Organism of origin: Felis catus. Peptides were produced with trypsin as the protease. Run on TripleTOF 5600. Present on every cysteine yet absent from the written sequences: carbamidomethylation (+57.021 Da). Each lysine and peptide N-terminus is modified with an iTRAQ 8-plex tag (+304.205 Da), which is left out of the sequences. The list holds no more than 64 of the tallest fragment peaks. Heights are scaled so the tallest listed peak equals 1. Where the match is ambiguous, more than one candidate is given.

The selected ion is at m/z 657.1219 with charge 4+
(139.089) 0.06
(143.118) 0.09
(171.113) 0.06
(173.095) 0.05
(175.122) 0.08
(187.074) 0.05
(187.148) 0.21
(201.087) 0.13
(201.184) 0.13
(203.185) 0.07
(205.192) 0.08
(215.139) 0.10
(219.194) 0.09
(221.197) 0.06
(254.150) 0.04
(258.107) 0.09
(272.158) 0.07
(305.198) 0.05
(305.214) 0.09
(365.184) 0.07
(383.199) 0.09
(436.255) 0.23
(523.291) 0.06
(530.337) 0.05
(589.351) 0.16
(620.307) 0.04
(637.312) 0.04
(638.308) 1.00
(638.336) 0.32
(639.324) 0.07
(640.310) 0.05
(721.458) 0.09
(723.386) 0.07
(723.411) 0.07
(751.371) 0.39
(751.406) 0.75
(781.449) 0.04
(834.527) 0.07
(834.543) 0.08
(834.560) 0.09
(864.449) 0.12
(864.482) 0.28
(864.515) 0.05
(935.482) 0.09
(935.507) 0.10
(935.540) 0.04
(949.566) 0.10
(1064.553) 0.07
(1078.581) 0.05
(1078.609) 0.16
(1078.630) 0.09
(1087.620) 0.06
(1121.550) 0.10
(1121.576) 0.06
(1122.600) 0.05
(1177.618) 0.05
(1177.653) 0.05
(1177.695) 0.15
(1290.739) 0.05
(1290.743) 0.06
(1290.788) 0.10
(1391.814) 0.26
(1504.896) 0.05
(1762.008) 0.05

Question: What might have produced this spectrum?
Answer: {"MSDILAEGITIVEDINKR": "99%"}

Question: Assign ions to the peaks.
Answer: 143.12 -> GI-CO internal, 171.11 -> GI internal, 175.12 -> y1, 201.09 -> AE internal, 215.14 -> IT internal, 254.15 -> GIT-H2O internal, 258.11 -> AEG internal, 272.16 -> GIT internal, 305.21 -> cleaved tag, 436.26 -> b1, 523.29 -> b2, 589.35 -> y7²⁺, 620.31 -> b3-H2O, 638.31 -> b3, 721.46 -> y3, 751.41 -> b4, 781.45 -> y11²⁺, 834.54 -> y4, 864.48 -> b5, 935.51 -> b6, 949.57 -> y5, 1064.55 -> b7, 1078.61 -> y6, 1121.58 -> b8, 1177.70 -> y7, 1290.79 -> y8, 1391.81 -> y9, 1504.90 -> y10, 1762.01 -> y13

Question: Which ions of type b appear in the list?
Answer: b1, b2, b3, b4, b5, b6, b7 and b8.

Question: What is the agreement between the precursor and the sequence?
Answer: Compared with the calculated m/z (657.1240), the error amounts to -3.2 ppm.